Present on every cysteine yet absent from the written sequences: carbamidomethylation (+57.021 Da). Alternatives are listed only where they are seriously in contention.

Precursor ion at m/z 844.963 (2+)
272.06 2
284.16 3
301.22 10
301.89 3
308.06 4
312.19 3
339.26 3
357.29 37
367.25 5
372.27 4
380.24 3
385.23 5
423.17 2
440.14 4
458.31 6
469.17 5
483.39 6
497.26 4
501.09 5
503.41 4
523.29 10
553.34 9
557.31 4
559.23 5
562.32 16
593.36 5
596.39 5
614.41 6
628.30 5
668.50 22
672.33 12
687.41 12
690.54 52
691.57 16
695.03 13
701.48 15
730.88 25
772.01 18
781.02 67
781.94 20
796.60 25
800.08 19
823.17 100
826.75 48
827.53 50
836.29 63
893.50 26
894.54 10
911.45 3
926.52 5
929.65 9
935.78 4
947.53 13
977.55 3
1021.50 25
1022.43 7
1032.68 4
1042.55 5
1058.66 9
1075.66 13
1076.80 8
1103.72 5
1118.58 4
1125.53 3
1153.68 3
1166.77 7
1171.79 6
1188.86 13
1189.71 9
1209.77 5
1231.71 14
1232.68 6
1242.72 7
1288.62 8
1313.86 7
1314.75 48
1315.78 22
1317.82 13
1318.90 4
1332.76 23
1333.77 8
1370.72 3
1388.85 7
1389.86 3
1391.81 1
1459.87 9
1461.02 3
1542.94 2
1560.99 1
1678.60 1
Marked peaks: 357.29 -> y3 | 458.31 -> y4 | 668.50 -> y6 | 796.60 -> y7 | 947.53 -> y8 | 1075.66 -> y9 | 1188.86 -> y10 | 1317.82 -> y11 | 1388.85 -> y12 | 695.03 -> y12++ | 1459.87 -> y13 | 301.22 -> b3 | 372.27 -> b4 | 614.41 -> b6 | 893.50 -> b8 | 1021.50 -> b9 | 1118.58 -> b10 | 1231.71 -> b11 | 1332.76 -> b12 | 1542.94 -> b14 | 772.01 -> b14++ | 339.26 -> y3-H2O | 553.34 -> y5-H2O | 929.65 -> y8-H2O | 1058.66 -> y9-NH3 | 1171.79 -> y10-NH3 | 284.16 -> b3-NH3 | 483.39 -> b5-H2O | 596.39 -> b6-H2O | 1314.75 -> b12-H2O | 836.29 -> p-H2O++ | 894.54 -> b8 M+1 | 1022.43 -> b9 M+1 | 1076.80 -> y9 M+1 | 1189.71 -> y10 M+1 | 1232.68 -> b11 M+1 | 1315.78 -> b12-H2O M+1 | 1318.90 -> y11 M+1 | 1333.77 -> b12 M+1 | 1389.86 -> y12 M+1 | 1461.02 -> y13 M+1
Likeliest peptide: TQAAELQEKPLTPLK and a sodium ion in place of a proton (+21.982 Da), position not fixed by the fragments
Assignment confidence: 90%
Close rivals: n/a
Protein: Transcription regulatory protein SNF6 (SNF6, P18888); Measured neutral mass: 1687.911 Da

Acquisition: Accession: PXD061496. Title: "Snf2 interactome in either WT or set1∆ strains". The sample is from Saccharomyces cerevisiae. Recorded for this sample: material: Snf2-GFP affinity purification; extract: GFP nanobody pull-down, in-gel trypsin digest. The digesting enzyme was trypsin. Data acquired on Orbitrap Fusion. Expect fragment mass errors of up to 0.5 m/z.